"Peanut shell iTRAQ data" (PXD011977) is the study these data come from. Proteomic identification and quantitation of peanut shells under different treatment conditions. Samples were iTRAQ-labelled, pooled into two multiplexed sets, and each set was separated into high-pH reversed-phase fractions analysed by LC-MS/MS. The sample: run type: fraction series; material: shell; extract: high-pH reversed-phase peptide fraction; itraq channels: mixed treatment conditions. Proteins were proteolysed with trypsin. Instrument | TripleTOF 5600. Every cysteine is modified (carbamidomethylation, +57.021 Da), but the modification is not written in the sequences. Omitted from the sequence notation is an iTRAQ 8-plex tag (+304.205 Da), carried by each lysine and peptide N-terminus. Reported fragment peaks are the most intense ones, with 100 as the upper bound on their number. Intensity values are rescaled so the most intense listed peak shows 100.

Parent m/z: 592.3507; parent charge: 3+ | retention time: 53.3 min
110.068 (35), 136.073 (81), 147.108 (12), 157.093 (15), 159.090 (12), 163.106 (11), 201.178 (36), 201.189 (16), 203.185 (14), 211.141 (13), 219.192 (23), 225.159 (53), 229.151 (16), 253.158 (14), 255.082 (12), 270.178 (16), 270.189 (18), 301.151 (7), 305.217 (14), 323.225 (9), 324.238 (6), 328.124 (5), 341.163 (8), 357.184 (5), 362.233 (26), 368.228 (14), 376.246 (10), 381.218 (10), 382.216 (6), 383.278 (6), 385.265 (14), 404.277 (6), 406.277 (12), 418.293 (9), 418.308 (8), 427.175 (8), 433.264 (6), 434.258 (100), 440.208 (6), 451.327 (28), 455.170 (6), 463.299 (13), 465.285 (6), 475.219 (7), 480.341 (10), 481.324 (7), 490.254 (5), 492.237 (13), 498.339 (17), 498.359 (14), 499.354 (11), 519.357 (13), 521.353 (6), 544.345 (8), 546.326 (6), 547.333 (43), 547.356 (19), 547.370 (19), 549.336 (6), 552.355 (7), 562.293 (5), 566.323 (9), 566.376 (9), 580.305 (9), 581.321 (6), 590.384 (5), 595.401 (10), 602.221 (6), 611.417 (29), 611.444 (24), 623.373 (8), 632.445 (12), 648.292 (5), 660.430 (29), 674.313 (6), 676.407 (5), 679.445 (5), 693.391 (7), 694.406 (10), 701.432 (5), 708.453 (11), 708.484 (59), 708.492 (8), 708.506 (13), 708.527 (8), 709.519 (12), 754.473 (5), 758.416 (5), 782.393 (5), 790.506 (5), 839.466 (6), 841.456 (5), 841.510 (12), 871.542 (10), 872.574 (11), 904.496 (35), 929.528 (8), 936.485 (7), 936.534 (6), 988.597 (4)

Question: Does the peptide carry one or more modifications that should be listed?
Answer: No reportable modification.

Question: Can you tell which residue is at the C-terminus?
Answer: It is leucine or isoleucine (L/I).

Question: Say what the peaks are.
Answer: 229.151 = y2 | 368.228 = y3-17 | 383.278 = int(LLR) | 434.258 = b1 | 498.339 = y4 | 547.333 = b2 | 611.417 = y5 | 660.430 = b3 | 708.484 = y6 | 871.542 = y7 | 904.496 = b5

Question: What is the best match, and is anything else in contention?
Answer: ELLEDYPLLRPL [99%]

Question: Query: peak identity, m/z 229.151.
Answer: m/z 229.151 represents y2, namely the last 2 residues (PL), charge 1+.